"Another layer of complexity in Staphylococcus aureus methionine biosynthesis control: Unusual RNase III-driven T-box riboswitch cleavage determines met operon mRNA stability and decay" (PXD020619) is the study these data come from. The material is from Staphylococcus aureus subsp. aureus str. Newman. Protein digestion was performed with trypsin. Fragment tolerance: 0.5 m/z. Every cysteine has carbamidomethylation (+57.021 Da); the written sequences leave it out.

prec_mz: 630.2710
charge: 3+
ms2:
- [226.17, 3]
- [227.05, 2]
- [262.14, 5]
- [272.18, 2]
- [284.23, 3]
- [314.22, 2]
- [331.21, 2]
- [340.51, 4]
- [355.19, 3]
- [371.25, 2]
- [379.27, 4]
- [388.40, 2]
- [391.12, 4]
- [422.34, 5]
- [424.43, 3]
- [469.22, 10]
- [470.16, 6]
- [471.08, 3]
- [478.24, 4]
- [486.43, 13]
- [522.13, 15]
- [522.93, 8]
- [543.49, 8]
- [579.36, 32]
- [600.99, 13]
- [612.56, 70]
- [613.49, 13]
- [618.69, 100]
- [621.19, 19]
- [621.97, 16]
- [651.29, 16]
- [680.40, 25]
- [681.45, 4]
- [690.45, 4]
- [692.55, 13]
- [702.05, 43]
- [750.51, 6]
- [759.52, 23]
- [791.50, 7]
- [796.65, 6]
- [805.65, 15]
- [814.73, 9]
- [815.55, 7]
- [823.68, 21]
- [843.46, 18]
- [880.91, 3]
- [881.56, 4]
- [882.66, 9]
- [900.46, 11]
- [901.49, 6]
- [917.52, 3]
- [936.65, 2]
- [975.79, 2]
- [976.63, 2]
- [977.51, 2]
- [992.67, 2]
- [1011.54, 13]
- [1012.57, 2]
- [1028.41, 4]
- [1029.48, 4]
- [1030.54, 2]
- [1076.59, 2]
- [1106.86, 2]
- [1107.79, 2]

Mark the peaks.
262.14 (y2); 522.13 (y4); 579.36 (y5); 680.40 (y6); 843.46 (y7); 422.34 (y7(2+)); 486.43 (y8(2+)); 600.99 (y10(2+)); 651.29 (y11(2+)); 702.05 (y12(2+)); 759.52 (y13(2+)); 823.68 (y14(2+)); 880.91 (y15(2+)); 226.17 (b2-H2O); 355.19 (b3-NH3); 469.22 (b4-H2O); 900.46 (b8-H2O); 805.65 (b14-H2O(2+)); 814.73 (b14(2+) or y14-H2O(2+)); 681.45 (y6 iso1); 901.49 (b8-H2O iso1)

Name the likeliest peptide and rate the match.
  QDQDTTNDKYTGMESR: confident, 99%

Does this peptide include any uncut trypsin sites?
Yes; the enzyme missed 1, after K9.

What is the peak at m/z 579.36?
The peak at m/z 579.36 comes from y5, that is, the last 5 residues (GMESR), charge 1+.